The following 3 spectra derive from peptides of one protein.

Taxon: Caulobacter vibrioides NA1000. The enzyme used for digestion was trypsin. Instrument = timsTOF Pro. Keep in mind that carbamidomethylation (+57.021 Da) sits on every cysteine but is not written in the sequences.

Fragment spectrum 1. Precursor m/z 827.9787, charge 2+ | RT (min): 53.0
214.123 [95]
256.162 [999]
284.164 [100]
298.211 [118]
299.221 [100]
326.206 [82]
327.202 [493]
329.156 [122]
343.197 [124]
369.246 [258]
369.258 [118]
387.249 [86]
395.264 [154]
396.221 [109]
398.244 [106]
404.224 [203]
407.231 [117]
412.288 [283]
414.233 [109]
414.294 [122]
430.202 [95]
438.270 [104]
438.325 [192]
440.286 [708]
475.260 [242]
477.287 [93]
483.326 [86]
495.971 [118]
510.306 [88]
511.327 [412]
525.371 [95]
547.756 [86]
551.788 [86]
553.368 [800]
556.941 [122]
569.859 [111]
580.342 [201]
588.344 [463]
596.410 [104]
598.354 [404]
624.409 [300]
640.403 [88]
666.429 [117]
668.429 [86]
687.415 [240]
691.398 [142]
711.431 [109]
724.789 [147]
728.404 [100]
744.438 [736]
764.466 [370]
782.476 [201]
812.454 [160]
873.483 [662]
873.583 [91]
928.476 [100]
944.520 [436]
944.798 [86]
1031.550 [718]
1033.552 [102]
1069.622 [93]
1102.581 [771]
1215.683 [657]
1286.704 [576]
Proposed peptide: AALIAIASAEGVLASAAR, probability 0.99
What each peak is:
214.123 [95] ?
256.162 [999] b3
284.164 [100] ?
298.211 [118] ALI internal
299.221 [100] ?
326.206 [82] ?
327.202 [493] ?
329.156 [122] ?
343.197 [124] AIAS internal
369.246 [258] b4
369.258 [118] ?
387.249 [86] ?
395.264 [154] ?
396.221 [109] ?
398.244 [106] ?
404.224 [203] y4
407.231 [117] ?
412.288 [283] a5
414.233 [109] ?
414.294 [122] ?
430.202 [95] ?
438.270 [104] ?
438.325 [192] ?
440.286 [708] b5
475.260 [242] y5
477.287 [93] ?
483.326 [86] ?
495.971 [118] ?
510.306 [88] ?
511.327 [412] ?
525.371 [95] a6
547.756 [86] ?
551.788 [86] y12^2+
553.368 [800] b6
556.941 [122] ?
569.859 [111] ?
580.342 [201] ?
588.344 [463] y6
596.410 [104] a7
598.354 [404] ?
624.409 [300] b7
640.403 [88] ?
666.429 [117] ?
668.429 [86] ?
687.415 [240] y7
691.398 [142] y15-H2O^2+
711.431 [109] b8
724.789 [147] ?
728.404 [100] ?
744.438 [736] y8
764.466 [370] b9-H2O
782.476 [201] b9
812.454 [160] ?
873.483 [662] y9
873.583 [91] ?
928.476 [100] ?
944.520 [436] y10
944.798 [86] ?
1031.550 [718] y11
1033.552 [102] ?
1069.622 [93] ?
1102.581 [771] y12
1215.683 [657] y13
1286.704 [576] y14

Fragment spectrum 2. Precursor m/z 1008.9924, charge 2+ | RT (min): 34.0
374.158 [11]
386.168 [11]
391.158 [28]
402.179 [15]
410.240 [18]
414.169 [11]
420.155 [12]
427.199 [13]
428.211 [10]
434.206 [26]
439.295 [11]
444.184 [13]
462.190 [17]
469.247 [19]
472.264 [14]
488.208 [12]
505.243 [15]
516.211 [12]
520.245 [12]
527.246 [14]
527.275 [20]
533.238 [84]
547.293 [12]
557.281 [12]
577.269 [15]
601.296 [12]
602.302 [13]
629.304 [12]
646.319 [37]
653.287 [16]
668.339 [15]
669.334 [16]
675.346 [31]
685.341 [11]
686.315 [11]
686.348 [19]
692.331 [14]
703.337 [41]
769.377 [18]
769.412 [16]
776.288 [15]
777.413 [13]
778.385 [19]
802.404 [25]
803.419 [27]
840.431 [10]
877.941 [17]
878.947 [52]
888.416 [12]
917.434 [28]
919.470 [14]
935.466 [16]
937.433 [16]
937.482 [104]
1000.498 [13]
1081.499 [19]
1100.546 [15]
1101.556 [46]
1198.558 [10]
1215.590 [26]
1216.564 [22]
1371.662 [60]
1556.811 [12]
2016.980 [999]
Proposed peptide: FDQAALGVDYPATAAVHDR, probability 0.99
What each peak is:
374.158 [11] ?
386.168 [11] DQAA internal
391.158 [28] b3
402.179 [15] ?
410.240 [18] ?
414.169 [11] ?
420.155 [12] ?
427.199 [13] y3
428.211 [10] ?
434.206 [26] ?
439.295 [11] ?
444.184 [13] b4-H2O
462.190 [17] b4
469.247 [19] y9^2+
472.264 [14] ?
488.208 [12] ?
505.243 [15] a5
516.211 [12] b5-NH3
520.245 [12] ?
527.246 [14] ?
527.275 [20] ?
533.238 [84] b5
547.293 [12] ?
557.281 [12] ?
577.269 [15] ?
601.296 [12] ?
602.302 [13] ?
629.304 [12] b6-NH3
646.319 [37] b6
653.287 [16] ?
668.339 [15] y6
669.334 [16] ?
675.346 [31] a7
685.341 [11] b7-H2O
686.315 [11] b7-NH3
686.348 [19] y13^2+
692.331 [14] ?
703.337 [41] b7
769.377 [18] y15-H2O^2+
769.412 [16] ?
776.288 [15] ?
777.413 [13] ?
778.385 [19] y15^2+
802.404 [25] b8
803.419 [27] ?
840.431 [10] y8
877.941 [17] y17^2+
878.947 [52] ?
888.416 [12] ?
917.434 [28] b9
919.470 [14] y9-H2O
935.466 [16] y18^2+
937.433 [16] ?
937.482 [104] y9
1000.498 [13] precursor-NH3^2+
1081.499 [19] ?
1100.546 [15] y10
1101.556 [46] ?
1198.558 [10] y11-NH3
1215.590 [26] y11
1216.564 [22] ?
1371.662 [60] y13
1556.811 [12] ?
2016.980 [999] precursor

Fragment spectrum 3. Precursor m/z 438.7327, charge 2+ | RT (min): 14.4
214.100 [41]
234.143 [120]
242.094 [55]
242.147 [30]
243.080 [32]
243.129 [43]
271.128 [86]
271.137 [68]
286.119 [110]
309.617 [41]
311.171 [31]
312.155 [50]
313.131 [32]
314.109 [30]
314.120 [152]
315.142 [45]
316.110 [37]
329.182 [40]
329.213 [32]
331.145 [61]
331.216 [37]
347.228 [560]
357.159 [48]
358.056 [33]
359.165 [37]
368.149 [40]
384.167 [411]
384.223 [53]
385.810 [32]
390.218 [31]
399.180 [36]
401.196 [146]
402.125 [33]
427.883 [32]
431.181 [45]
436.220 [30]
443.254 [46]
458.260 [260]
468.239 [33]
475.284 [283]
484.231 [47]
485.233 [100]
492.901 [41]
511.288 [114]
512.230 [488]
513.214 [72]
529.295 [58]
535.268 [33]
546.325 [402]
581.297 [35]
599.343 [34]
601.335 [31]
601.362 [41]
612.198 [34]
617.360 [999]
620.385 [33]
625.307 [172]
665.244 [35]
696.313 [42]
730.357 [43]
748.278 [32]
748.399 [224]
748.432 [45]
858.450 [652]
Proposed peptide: QMAAQLSK, probability 0.99
What each peak is:
214.100 [41] ?
234.143 [120] y2
242.094 [55] b2-H2O
242.147 [30] QL internal
243.080 [32] b2-NH3
243.129 [43] ?
271.128 [86] ?
271.137 [68] ?
286.119 [110] ?
309.617 [41] ?
311.171 [31] QLS-H2O internal
312.155 [50] ?
313.131 [32] b3-H2O
314.109 [30] ?
314.120 [152] b3-NH3
315.142 [45] ?
316.110 [37] ?
329.182 [40] QLS internal
329.213 [32] y3-H2O
331.145 [61] b3
331.216 [37] ?
347.228 [560] y3
357.159 [48] ?
358.056 [33] ?
359.165 [37] ?
368.149 [40] ?
384.167 [411] b4-H2O
384.223 [53] AAQL internal
385.810 [32] ?
390.218 [31] ?
399.180 [36] ?
401.196 [146] ?
402.125 [33] ?
427.883 [32] ?
431.181 [45] ?
436.220 [30] ?
443.254 [46] ?
458.260 [260] y4-NH3
468.239 [33] ?
475.284 [283] y4
484.231 [47] ?
485.233 [100] ?
492.901 [41] ?
511.288 [114] ?
512.230 [488] b5-H2O
513.214 [72] b5-NH3
529.295 [58] y5-NH3
535.268 [33] ?
546.325 [402] y5
581.297 [35] ?
599.343 [34] y6-H2O
601.335 [31] ?
601.362 [41] ?
612.198 [34] ?
617.360 [999] y6
620.385 [33] ?
625.307 [172] b6-H2O
665.244 [35] ?
696.313 [42] ?
730.357 [43] b7
748.278 [32] ?
748.399 [224] y7
748.432 [45] ?
858.450 [652] ?

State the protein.
HTH tetR-type domain-containing protein (CCNA_00529, A0A0H3C4W5).

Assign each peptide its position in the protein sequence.
FDQAALGVDYPATAAVHDR (59-77), AALIAIASAEGVLASAAR (94-111), QMAAQLSK (166-173).

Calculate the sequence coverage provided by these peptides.
Covered: 45 of 178 residues = 25%.